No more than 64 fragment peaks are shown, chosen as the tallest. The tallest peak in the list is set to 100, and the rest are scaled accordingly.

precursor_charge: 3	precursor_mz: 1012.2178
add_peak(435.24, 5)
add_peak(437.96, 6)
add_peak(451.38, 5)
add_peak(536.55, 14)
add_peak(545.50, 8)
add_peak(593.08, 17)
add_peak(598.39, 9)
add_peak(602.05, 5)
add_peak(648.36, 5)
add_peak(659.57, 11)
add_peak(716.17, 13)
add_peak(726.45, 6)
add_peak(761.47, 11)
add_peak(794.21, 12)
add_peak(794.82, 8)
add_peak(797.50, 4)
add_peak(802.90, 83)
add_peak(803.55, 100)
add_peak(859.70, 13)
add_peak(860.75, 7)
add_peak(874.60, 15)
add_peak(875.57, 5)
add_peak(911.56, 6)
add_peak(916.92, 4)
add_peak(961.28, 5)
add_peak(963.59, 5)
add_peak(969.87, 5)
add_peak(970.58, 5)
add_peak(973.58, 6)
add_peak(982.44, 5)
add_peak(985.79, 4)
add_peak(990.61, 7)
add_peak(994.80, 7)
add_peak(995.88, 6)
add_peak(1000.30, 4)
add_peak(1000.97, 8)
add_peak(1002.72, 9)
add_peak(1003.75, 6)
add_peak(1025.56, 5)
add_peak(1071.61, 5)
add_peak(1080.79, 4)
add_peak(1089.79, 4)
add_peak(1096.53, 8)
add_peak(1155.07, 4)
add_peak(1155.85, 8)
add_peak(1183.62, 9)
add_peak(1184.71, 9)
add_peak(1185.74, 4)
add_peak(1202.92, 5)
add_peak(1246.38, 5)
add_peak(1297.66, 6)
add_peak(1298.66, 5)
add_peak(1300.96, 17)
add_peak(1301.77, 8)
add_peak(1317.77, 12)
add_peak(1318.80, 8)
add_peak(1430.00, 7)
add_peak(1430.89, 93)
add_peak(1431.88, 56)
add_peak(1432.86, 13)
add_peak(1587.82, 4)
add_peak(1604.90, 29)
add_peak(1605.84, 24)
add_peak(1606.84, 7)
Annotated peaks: 435.24 is y3 +FLR; 598.39 is y4 +Y; 726.45 is y5 +Q; 797.50 is y6 +A; 911.56 is y7 +N; 1025.56 is y8 +N; 1096.53 is y9 +A; 1183.62 is y10 +S; 1297.66 is y11 +N; 1604.90 is y14 +PPL; 802.90 is y14++; 859.70 is y15++ +L; 916.92 is y16++ +D; 973.58 is y17++ +I; 648.36 is b3 +[TMTpro]-LET; 761.47 is b4 +L; 874.60 is b5 +L; 1002.72 is b6 +Q; 1089.79 is b7 +S; 1202.92 is b8 +I; 1317.77 is b9 +D; 659.57 is b9++; 716.17 is b10++ +L; 1300.96 is b21++; 1587.82 is y14-NH3; 1071.61 is b7-H2O; 961.28 is b15-H2O++; 1430.89 is b10 or b23++; 875.57 is b5 13C; 1003.75 is b6 13C; 1298.66 is y11 13C; 1318.80 is b9 13C; 1605.84 is y14 13C
Call: [TMTpro]-LETLLQSIDLPPLNSANNAQYFLR
Match confidence: very strong
Precursor error: -4.7 ppm | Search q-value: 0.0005 | From protein: Dual E2 ubiquitin-conjugating enzyme/E3 ubiquitin-protein ligase BIRC6 (BIRC6, Q9NR09) | Protein positions: 1935-1958 | Protein's organism: Homo sapiens | Residues whose order the peaks leave open: L1-T3, P11-L13, F22-R24

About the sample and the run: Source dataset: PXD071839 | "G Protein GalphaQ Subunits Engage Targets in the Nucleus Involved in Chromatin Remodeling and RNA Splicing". The sample is from Homo sapiens. The sample: strain: HEK293A; material: cells; extract: streptavidin pulldown of biotinylated proteins; multiplexed conditions: Galphaq(Q209L)-TurboID, Galphaq(wild type)-TurboID, TurboID-CaaX control. The proteins underwent trypsin digestion. Which instrument and fragmentation? Orbitrap Fusion and CID. Low-resolution MS/MS; allow 0.5 m/z on fragment masses.